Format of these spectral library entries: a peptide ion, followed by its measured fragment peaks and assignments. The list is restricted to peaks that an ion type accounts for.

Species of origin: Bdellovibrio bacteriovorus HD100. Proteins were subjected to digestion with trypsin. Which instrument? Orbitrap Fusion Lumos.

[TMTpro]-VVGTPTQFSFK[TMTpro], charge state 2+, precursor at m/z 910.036
[305.214, 29] whole tag
[309.156, 3] int(PTQ-H2O)
[327.166, 7] int(PTQ)
[376.288, 33] a1
[404.283, 100] b1
[451.320, 42] y1
[474.234, 4] int(PTQF)
[475.357, 4] a2
[503.351, 55] b2
[560.372, 33] b3
[598.387, 30] y2
[633.424, 24] a4
[643.408, 7] b4-H2O
[661.419, 70] b4
[685.420, 41] y3
[832.488, 37] y4
[859.519, 10] b6
[901.030, 18] parent-H2O^2
[943.525, 6] y5-NH3
[959.588, 5] a7
[960.547, 12] y5
[987.577, 15] b7
[1061.594, 8] y6
[1106.649, 3] a8
[1134.646, 17] b8
[1140.638, 5] y7-H2O
[1141.618, 4] y7-NH3
[1158.646, 80] y7
[1203.675, 3] b9-H2O
[1221.681, 9] b9
[1259.692, 10] y8
[1298.701, 4] y9-H2O
[1316.714, 31] y9
[1350.746, 6] b10-H2O
[1368.747, 6] b10
[1415.783, 31] y10
How sure: 99%

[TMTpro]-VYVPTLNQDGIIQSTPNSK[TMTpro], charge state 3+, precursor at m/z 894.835
[242.149, 4] int(IQ)
[243.108, 6] int(NQ)
[244.092, 3] int(QD)
[286.139, 3] int(DGI)
[299.134, 3] int(PNS)
[301.113, 3] int(QDG)
[305.214, 4] whole tag
[358.134, 5] int(NQD)
[366.715, 2] y4-NH3^2
[375.226, 12] y4^2
[404.282, 16] b1
[415.156, 5] int(NQDG)
[425.749, 3] y5^2
[426.234, 5] int(PTLN)
[451.318, 10] y1
[524.290, 2] y7-H2O^2
[538.351, 14] y2
[554.292, 3] int(PTLNQ)
[567.344, 26] b2
[638.419, 7] a3
[652.392, 8] y3
[666.412, 100] b3
[669.316, 8] int(PTLNQD)
[731.437, 2] y4-H2O
[732.422, 3] y4-NH3
[749.445, 81] y4
[846.499, 6] b5-H2O
[850.492, 14] y5
[864.511, 21] b5
[937.524, 19] y6
[949.603, 3] a6
[959.589, 6] b6-H2O
[977.596, 19] b6
[1048.554, 7] y7-NH3
[1065.583, 9] y7
[1091.638, 10] b7
[1178.668, 9] y8
[1219.699, 2] b8
[1334.723, 3] b9
[1391.750, 7] b10
[1504.833, 4] b11
How sure: 99%

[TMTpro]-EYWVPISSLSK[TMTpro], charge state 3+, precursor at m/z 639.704
[183.149, 33] int(PI-CO)
[201.124, 8] int(IS)
[211.144, 11] int(PI)
[280.166, 6] int(PIS-H2O)
[298.176, 14] int(PIS)
[305.214, 18] whole tag
[434.256, 28] b1
[451.319, 64] y1
[538.351, 100] y2
[569.323, 6] a2
[597.320, 63] b2
[651.435, 24] y3
[738.466, 17] y4
[755.404, 26] a3
[783.396, 72] b3
[807.492, 8] y5-H2O
[825.498, 27] y5
[854.471, 13] a4
[882.466, 86] b4
[1035.635, 16] y7
How sure: 99%

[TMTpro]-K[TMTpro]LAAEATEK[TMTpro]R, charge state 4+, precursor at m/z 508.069
[304.214, 100] y2^2
[369.260, 34] b1^2
[425.804, 23] b2^2
[454.777, 87] y5^2
[461.322, 66] b3^2
[496.840, 64] b4^2
[503.566, 24] parent-H2O^4
[561.362, 84] b5^2
[596.879, 48] b6^2
[711.924, 32] b8^2
[719.437, 26] y3-NH3
[908.545, 16] y5
[1037.594, 18] y6
[1108.626, 27] y7
[1179.666, 32] y8
[1292.752, 45] y9
How sure: 99%

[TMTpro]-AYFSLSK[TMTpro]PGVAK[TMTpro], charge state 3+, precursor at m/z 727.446
[305.214, 40] whole tag
[376.251, 37] b1
[451.319, 66] y1
[522.356, 35] y2
[539.314, 23] b2
[621.428, 14] y3
[703.423, 22] b7^2
[703.923, 27] b7^2 13C
[773.413, 13] b4
[775.499, 100] y5
[886.496, 11] b5
[903.041, 10] y11^2
[973.532, 9] b6
How sure: 99%